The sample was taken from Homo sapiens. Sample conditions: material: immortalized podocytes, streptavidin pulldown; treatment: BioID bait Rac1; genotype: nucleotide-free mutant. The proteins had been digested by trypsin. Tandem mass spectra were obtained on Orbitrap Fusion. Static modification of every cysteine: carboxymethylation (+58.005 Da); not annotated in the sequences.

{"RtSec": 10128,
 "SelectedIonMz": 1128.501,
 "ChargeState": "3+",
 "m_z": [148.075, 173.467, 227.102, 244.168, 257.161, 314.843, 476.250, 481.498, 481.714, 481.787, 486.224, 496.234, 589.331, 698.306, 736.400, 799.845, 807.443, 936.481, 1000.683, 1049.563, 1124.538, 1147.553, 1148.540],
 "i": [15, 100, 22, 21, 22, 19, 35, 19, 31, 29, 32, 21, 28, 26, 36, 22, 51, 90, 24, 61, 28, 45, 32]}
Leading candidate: GFTDADNTWEPEENLDCPELIEAFLNSQK (60%) / none of these (40%)
Measured neutral mass: 3382.481 Da
Interpreted peaks:
m/z 257.161: y2-H2O
m/z 476.250: y4
m/z 486.224: int(EENL)
m/z 589.331: y5
m/z 698.306: int(PEENLD)
m/z 736.400: y6
m/z 807.443: y7
m/z 936.481: y8
m/z 1049.563: y9